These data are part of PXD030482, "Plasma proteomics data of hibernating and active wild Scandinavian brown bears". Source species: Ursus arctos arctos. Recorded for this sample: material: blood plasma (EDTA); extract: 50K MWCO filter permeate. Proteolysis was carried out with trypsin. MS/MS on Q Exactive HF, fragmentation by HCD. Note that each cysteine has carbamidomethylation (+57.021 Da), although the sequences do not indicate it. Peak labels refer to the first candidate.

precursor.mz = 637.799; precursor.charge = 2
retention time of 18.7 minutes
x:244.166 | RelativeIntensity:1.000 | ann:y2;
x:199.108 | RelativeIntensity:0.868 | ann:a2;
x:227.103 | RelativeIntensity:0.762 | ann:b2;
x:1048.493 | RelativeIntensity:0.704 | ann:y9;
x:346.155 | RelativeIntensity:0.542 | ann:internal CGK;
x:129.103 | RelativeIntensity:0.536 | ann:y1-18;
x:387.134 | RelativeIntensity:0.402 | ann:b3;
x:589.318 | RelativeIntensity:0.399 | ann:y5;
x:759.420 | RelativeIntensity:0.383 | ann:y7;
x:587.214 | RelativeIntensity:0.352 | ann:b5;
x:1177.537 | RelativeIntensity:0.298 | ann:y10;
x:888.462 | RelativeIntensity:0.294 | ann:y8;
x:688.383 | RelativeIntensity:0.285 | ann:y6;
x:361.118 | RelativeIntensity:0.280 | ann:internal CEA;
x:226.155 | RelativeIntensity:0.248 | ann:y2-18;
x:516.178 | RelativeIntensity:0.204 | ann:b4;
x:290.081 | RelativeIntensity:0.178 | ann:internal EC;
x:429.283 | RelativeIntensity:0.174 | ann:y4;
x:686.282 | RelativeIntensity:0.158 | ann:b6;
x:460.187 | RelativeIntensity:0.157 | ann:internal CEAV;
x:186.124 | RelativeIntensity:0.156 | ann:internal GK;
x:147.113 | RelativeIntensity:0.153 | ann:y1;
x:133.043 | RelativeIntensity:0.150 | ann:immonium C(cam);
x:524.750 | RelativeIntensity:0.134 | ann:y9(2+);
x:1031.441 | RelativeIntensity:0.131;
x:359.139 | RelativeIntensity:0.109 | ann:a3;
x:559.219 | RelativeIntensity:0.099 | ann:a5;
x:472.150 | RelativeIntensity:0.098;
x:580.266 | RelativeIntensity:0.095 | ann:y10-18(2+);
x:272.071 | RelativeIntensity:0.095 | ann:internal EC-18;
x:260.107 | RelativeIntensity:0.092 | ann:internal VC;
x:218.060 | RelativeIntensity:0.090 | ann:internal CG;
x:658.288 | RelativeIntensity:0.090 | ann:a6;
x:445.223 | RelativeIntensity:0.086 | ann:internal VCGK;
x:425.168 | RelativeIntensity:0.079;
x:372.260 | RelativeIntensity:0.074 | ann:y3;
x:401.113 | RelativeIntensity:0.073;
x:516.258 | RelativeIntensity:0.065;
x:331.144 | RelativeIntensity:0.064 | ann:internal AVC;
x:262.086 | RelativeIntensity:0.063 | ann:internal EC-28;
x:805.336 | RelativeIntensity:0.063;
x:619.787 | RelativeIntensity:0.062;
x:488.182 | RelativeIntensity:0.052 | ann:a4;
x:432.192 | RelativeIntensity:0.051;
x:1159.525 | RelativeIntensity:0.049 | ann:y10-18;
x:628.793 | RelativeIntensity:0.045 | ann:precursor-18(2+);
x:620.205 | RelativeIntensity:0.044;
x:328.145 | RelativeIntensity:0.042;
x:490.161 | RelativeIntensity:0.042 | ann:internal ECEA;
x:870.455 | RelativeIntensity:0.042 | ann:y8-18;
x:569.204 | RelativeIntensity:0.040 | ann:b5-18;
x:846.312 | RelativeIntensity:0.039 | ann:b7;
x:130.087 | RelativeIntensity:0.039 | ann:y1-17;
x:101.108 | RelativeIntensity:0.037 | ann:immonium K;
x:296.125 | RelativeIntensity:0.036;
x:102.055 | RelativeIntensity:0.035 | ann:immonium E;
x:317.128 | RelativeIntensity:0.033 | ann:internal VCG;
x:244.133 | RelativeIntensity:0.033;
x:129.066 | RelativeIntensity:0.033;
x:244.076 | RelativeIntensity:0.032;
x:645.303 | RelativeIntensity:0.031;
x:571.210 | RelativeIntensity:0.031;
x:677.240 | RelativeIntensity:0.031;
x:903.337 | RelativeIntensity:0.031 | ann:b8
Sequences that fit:
* PECEAVCGKPK: 99%
Mods: only the fixed ones | Formula: C52H87N15O18S2 | Matched intensity: 92% | Cleavages seen: 10 of 10 | Precursor neutral mass: 1273.583 Da | Peptide ends: one end was not made by the enzyme | Order not fixed by the main ion series: none